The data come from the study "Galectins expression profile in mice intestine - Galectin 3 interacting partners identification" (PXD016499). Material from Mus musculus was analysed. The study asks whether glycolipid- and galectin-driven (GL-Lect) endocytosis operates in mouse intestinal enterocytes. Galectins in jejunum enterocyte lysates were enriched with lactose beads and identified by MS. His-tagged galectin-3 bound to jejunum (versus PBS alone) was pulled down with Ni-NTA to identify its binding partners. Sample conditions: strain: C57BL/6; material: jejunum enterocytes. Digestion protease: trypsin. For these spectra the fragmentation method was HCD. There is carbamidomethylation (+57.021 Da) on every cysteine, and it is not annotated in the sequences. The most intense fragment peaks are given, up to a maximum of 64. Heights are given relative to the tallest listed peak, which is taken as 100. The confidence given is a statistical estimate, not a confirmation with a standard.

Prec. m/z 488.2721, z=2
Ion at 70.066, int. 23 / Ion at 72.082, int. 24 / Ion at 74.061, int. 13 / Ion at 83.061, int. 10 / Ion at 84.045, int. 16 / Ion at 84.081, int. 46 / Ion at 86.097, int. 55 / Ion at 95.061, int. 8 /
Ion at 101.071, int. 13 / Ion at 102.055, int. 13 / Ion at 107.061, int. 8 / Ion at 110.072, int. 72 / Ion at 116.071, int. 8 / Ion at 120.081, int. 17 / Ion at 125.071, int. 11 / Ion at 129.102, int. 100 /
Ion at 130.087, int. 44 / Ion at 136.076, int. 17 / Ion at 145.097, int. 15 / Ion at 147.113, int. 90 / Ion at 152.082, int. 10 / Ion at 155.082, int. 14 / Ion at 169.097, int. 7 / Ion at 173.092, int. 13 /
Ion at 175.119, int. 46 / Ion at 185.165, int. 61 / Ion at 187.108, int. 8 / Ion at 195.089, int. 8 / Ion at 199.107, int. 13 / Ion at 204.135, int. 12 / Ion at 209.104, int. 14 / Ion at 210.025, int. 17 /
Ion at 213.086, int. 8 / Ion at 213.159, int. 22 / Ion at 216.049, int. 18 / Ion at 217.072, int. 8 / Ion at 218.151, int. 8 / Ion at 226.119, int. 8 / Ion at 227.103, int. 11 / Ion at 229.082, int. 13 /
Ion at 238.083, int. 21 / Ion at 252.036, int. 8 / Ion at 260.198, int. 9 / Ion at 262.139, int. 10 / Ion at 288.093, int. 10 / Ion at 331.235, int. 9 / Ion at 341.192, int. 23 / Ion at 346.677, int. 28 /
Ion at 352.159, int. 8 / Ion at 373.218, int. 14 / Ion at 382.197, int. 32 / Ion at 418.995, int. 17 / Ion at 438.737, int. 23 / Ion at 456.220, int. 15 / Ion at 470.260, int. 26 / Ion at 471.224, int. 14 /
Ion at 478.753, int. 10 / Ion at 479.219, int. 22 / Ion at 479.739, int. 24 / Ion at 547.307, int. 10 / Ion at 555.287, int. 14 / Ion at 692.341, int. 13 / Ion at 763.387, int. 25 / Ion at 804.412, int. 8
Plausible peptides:
  VIAHVDHGK (confidence 80%)
  VLAHVDHGK (confidence 15%)
These differ only by I and L, which have the same mass.
Observed mass: 974.530 Da
Explained peaks, taking the likeliest candidate:
- y1, 147.113
- y2, 204.135
- y3, 341.192
- y4, 456.220
- y5, 555.287
- y6, 692.341
- y6++, 346.677
- y7, 763.387
- y7++, 382.197
- y8++, 438.737
- b2, 213.159
- y1-H2O, 129.102
- y1-NH3, 130.087
- y2-NH3, 187.108
- a2, 185.165
- internal-HG, 195.089
- internal-AH, 209.104
- internal-HVD, 352.159
- imm V, 72.082
- imm K-NH3, 84.081
- imm L/I, 86.097
- imm H, 110.072